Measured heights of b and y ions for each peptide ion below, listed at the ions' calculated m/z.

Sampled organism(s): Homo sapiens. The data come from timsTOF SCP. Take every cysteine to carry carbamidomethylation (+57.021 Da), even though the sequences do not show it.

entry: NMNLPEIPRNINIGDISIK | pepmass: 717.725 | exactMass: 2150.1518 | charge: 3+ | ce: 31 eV
Mass & height & Ion \\
246.091 & 681 & b2 \\
360.134 & 772 & b3 \\
473.218 & 736 & b4 \\
570.270 & 572 & b5 \\
632.361 & 917 & y6 \\
670.388 & 254 & y12²⁺ \\
839.978 & 999 & y15²⁺ \\
859.488 & 836 & y8 \\
896.520 & 681 & y16²⁺ \\
902.972 & 790 & b16²⁺ \\
953.541 & 826 & y17²⁺ \\
END

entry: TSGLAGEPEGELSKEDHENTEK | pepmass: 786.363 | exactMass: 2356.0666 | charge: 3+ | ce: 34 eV
Mass & height & Ion \\
246.108 & 431 & b3 \\
359.193 & 999 & b4 \\
377.203 & 483 & y3 \\
379.177 & 625 & y6²⁺ \\
430.230 & 388 & b5 \\
487.251 & 369 & b6 \\
491.246 & 464 & y4 \\
616.294 & 256 & b7 \\
757.348 & 492 & y6 \\
758.350 & 322 & y13²⁺ \\
800.870 & 473 & b16²⁺ \\
822.871 & 535 & y14²⁺ \\
871.397 & 327 & y15²⁺ \\
933.921 & 346 & b18²⁺ \\
935.919 & 421 & y16²⁺ \\
964.429 & 455 & y17²⁺ \\
999.948 & 388 & y18²⁺ \\
1001.417 & 459 & y8 \\
1056.490 & 511 & y19²⁺ \\
1085.001 & 455 & y20²⁺ \\
1216.544 & 369 & y10 \\
1329.628 & 227 & y11 \\
END

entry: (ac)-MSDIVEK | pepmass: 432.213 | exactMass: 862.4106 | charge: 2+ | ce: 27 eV
Mass & height & Ion \\
276.155 & 903 & y2 \\
375.224 & 999 & y3 \\
376.117 & 445 & b3 \\
489.201 & 827 & b4 \\
603.335 & 465 & y5 \\
717.312 & 656 & b6 \\
END

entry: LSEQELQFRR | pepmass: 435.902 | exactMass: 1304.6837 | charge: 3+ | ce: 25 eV
Mass & height & Ion \\
360.219 & 186 & y5²⁺ \\
424.741 & 157 & y6²⁺ \\
488.770 & 145 & y7²⁺ \\
553.291 & 340 & y8²⁺ \\
596.807 & 999 & y9²⁺ \\
700.351 & 64 & b6 \\
719.431 & 88 & y5 \\
END

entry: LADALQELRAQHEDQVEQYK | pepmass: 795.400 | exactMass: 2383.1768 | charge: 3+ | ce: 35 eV
Mass & height & Ion \\
300.155 & 593 & b3 \\
310.176 & 496 & y2 \\
371.193 & 639 & b4 \\
484.277 & 743 & b5 \\
567.277 & 579 & y4 \\
588.270 & 443 & y9²⁺ \\
605.333 & 699 & b11²⁺ \\
612.335 & 999 & b6 \\
652.299 & 683 & y10²⁺ \\
666.346 & 699 & y5 \\
673.862 & 631 & b12²⁺ \\
687.818 & 511 & y11²⁺ \\
738.384 & 796 & b13²⁺ \\
741.378 & 338 & b7 \\
765.868 & 683 & y12²⁺ \\
794.404 & 729 & y6 \\
795.897 & 864 & b14²⁺ \\
822.410 & 751 & y13²⁺ \\
854.462 & 616 & b8 \\
859.926 & 466 & b15²⁺ \\
886.932 & 924 & y14²⁺ \\
909.431 & 443 & y7 \\
909.461 & 398 & b16²⁺ \\
950.961 & 924 & y15²⁺ \\
973.982 & 210 & b17²⁺ \\
1007.503 & 518 & y16²⁺ \\
1038.011 & 789 & b18²⁺ \\
1038.474 & 706 & y8 \\
1043.022 & 706 & y17²⁺ \\
1100.535 & 631 & y18²⁺ \\
1136.054 & 706 & y19²⁺ \\
1175.533 & 285 & y9 \\
1209.659 & 68 & b11 \\
END

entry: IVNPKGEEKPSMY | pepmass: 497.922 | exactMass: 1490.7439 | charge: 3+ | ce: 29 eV
Mass & height & Ion \\
327.203 & 356 & b3 \\
497.206 & 626 & y4 \\
534.755 & 830 & y9²⁺ \\
583.282 & 835 & y10²⁺ \\
625.301 & 282 & y5 \\
640.303 & 339 & y11²⁺ \\
689.837 & 999 & y12²⁺ \\
754.344 & 367 & y6 \\
867.457 & 384 & b8 \\
940.408 & 451 & y8 \\
995.552 & 293 & b9 \\
1068.503 & 418 & y9 \\
1165.556 & 333 & y10 \\
END

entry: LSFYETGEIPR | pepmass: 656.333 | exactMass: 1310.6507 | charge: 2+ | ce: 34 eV
Mass & height & Ion \\
272.172 & 425 & y2 \\
348.192 & 957 & b3 \\
385.256 & 340 & y3 \\
511.255 & 94 & b4 \\
514.298 & 548 & y4 \\
571.320 & 280 & y5 \\
640.298 & 425 & b5 \\
672.367 & 659 & y6 \\
741.345 & 468 & b6 \\
801.410 & 999 & y7 \\
964.473 & 727 & y8 \\
1111.542 & 179 & y9 \\
1198.574 & 412 & y10 \\
END

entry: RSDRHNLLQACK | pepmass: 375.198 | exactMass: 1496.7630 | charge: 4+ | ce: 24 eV
Mass & height & Ion \\
258.138 & 231 & b4²⁺ \\
326.667 & 829 & b5²⁺ \\
359.167 & 999 & b3 \\
378.181 & 673 & y3 \\
383.689 & 700 & b6²⁺ \\
440.231 & 700 & b7²⁺ \\
496.773 & 612 & b8²⁺ \\
506.239 & 564 & y4 \\
515.268 & 347 & b4 \\
652.327 & 537 & b5 \\
676.336 & 435 & b11²⁺ \\
766.370 & 666 & b6 \\
992.538 & 380 & b8 \\
END

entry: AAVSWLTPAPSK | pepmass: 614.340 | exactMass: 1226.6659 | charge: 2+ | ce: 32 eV
Mass & height & Ion \\
234.145 & 496 & y2 \\
242.150 & 820 & b3 \\
329.182 & 893 & b4 \\
331.198 & 959 & y3 \\
402.235 & 238 & y4 \\
499.287 & 886 & y5 \\
515.261 & 364 & b5 \\
600.335 & 906 & y6 \\
628.345 & 615 & b6 \\
713.419 & 999 & y7 \\
729.393 & 450 & b7 \\
899.499 & 953 & y8 \\
986.531 & 443 & y9 \\
1085.599 & 423 & y10 \\
END

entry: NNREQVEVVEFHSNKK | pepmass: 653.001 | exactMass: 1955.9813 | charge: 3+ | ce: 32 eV
Mass & height & Ion \\
307.174 & 795 & y5²⁺ \\
380.709 & 452 & y6²⁺ \\
385.194 & 466 & b3 \\
389.251 & 395 & y3 \\
435.707 & 628 & b7²⁺ \\
476.283 & 247 & y4 \\
485.241 & 476 & b8²⁺ \\
494.764 & 999 & y8²⁺ \\
534.775 & 818 & b9²⁺ \\
544.298 & 642 & y9²⁺ \\
599.297 & 542 & b10²⁺ \\
613.342 & 576 & y5 \\
642.295 & 380 & b5 \\
741.360 & 361 & b12²⁺ \\
741.364 & 385 & b6 \\
760.410 & 390 & y6 \\
870.406 & 328 & b7 \\
889.453 & 86 & y7 \\
905.945 & 719 & b15²⁺ \\
969.475 & 547 & b8 \\
988.521 & 109 & y8 \\
1197.586 & 333 & b10 \\
END

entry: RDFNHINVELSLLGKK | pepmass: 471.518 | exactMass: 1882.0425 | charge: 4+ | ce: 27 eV
Mass & height & Ion \\
323.218 & 347 & y6²⁺ \\
332.229 & 439 & y3 \\
335.656 & 640 & b5²⁺ \\
392.198 & 644 & b6²⁺ \\
445.313 & 351 & y4 \\
449.220 & 999 & b7²⁺ \\
498.754 & 313 & b8²⁺ \\
533.247 & 431 & b4 \\
558.397 & 347 & y5 \\
563.275 & 309 & b9²⁺ \\
607.379 & 221 & y11²⁺ \\
645.429 & 549 & y6 \\
663.333 & 519 & b11²⁺ \\
670.306 & 252 & b5 \\
END

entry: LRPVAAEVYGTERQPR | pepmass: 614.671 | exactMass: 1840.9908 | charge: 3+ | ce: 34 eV
Mass & height & Ion \\
270.192 & 828 & b2 \\
272.172 & 868 & y2 \\
278.669 & 697 & y4²⁺ \\
369.219 & 880 & b7²⁺ \\
400.230 & 644 & y3 \\
418.753 & 565 & b8²⁺ \\
537.351 & 618 & b5 \\
553.291 & 999 & y9²⁺ \\
608.388 & 618 & b6 \\
653.331 & 789 & y11²⁺ \\
688.849 & 335 & y12²⁺ \\
737.430 & 868 & b7 \\
738.384 & 821 & y13²⁺ \\
786.910 & 946 & y14²⁺ \\
836.499 & 355 & b8 \\
843.443 & 388 & y7 \\
999.562 & 270 & b9 \\
1006.506 & 66 & y8 \\
END